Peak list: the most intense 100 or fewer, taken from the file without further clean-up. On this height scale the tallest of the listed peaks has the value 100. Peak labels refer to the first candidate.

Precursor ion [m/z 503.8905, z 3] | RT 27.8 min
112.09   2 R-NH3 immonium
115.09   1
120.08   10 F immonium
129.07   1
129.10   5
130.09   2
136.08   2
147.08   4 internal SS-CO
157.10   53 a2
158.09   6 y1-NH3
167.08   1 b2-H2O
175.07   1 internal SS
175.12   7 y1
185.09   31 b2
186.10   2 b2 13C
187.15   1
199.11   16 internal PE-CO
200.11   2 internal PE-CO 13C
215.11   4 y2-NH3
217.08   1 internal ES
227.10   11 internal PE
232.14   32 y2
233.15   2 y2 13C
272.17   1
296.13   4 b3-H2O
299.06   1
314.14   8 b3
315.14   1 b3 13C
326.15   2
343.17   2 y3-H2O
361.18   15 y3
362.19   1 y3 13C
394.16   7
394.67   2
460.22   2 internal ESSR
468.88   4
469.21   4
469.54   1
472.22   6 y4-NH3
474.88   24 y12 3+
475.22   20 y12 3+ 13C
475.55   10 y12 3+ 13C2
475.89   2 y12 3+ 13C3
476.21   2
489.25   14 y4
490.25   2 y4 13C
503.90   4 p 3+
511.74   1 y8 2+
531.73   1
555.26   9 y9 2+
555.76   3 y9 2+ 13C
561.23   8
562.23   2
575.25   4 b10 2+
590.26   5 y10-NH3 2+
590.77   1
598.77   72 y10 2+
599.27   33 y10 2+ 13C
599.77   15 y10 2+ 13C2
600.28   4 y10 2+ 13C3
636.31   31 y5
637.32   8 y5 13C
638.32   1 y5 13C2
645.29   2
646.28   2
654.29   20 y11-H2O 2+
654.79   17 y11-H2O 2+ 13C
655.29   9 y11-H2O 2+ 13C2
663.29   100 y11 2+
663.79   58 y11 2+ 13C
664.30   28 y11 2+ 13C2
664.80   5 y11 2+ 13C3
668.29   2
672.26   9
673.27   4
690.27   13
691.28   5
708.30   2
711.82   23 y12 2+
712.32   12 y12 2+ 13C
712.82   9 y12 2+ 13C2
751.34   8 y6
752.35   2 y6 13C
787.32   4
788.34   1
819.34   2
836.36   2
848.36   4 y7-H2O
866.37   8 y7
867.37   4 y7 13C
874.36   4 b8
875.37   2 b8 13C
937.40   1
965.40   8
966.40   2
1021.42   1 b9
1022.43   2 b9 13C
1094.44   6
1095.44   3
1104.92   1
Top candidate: SPESSRDDFQEGR
How sure: 0.99
Other candidates: none close
Explained intensity: 87%
Cleavages seen: 12 of 12
Protein match: Interleukin-4 receptor subunit alpha (IL4R, P24394)
Protein positions: 387-399
Organism: Homo sapiens
Order not fixed by the main ion series: none

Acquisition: Sample source (organism): Homo sapiens. MS2 fragmentation method: HCD.